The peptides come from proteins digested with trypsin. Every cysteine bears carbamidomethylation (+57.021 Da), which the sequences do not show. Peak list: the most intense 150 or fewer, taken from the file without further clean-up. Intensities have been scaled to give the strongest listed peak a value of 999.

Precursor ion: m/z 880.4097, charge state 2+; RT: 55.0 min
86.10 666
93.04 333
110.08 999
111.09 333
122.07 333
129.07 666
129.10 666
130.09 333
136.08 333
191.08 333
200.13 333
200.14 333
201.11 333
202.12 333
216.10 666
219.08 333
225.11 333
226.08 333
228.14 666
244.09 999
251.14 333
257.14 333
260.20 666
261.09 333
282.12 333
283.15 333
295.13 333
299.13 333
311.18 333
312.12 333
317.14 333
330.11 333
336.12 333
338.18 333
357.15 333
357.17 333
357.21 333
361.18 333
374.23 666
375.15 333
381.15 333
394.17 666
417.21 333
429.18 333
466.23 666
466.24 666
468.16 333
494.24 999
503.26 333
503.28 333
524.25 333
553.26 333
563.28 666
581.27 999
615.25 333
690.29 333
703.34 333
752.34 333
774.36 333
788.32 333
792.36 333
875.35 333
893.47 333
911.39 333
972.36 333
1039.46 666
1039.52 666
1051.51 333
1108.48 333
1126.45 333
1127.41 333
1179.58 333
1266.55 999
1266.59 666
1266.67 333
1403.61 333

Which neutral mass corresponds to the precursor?
Using (m/z − 1.00728) × 2, the mass is 1758.805 Da.

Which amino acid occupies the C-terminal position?
Lysine, symbol K.

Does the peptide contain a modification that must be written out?
Modifications to report: none.

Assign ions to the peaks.
260.20 y2, 374.23 y3, 503.28 y4, 1051.51 y9, 1179.58 y10, 1266.59 y11, 1403.61 y12, 129.07 b2, 244.09 b3, 357.17 b4, 494.24 b5, 581.27 b6, 911.39 b9, 1039.46 b10, 130.09 y1-NH3, 357.21 y3-NH3, 703.34 y6-H2O, 226.08 b3-H2O, 792.36 b8-H2O, 1108.48 b11-H2O, 216.10 a3, 466.24 a5, 299.13 SQT-H2O internal, 317.14 SQT internal, 338.18 IHS internal

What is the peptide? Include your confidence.
GADIHSQTTQSMENIK (99%)

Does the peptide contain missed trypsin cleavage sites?
Zero.

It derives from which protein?
RutC family protein HP_0944 (HP_0944, O25598, Helicobacter pylori), residues 44 to 59.

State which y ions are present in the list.
y2, y3, y4, y9, y10, y11 and y12.

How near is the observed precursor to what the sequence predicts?
Calculated m/z 880.4176 implies an error of -9.0 ppm.